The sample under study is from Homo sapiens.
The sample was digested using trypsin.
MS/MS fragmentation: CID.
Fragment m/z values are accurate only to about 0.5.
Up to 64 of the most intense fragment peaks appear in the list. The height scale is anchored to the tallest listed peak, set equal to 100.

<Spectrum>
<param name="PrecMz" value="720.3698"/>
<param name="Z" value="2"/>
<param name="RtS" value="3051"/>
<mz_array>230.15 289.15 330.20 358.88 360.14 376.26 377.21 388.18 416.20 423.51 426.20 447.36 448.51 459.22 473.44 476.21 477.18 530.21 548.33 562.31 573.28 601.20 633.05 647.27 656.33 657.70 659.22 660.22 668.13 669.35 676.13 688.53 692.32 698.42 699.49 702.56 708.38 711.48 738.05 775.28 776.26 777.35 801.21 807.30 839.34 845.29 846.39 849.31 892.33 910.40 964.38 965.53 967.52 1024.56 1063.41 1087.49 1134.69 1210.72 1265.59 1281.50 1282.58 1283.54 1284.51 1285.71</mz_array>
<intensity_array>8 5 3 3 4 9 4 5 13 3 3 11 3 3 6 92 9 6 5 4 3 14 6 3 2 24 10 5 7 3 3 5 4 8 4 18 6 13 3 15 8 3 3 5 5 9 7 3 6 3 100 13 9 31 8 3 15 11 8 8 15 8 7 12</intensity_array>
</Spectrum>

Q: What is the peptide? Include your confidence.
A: [+229.1629]-WGGATFDVAMR
Chance of being right: 99%

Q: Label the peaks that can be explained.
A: 964.38 [b7] | 476.21 [y4] | 1024.56 [y10] | 702.56 [b5] | 1134.69 [b9] | 601.20 [b4] | 965.53 [b7 M+1] | 416.20 [b1] | 711.48 [prec-H2O(2+)] | 967.52 [y9] | 477.18 [y4 M+1] | 1265.59 [b10] | 1063.41 [b8] | 892.33 [y8-H2O] | 530.21 [b3] | 839.34 [y7] | 289.15 [y2-NH3] | 388.18 [a1] | 360.14 [y3-NH3] | 849.31 [b6] | 910.40 [y8] | 459.22 [y4-NH3]

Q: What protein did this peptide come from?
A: Pyruvate carboxylase, mitochondrial (PC, P11498), residues 607 to 617.

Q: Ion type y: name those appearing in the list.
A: y4, y7, y8, y9 and y10.

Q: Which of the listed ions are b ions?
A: b1, b3, b4, b5, b6, b7, b8, b9 and b10.

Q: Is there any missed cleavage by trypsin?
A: The peptide contains none.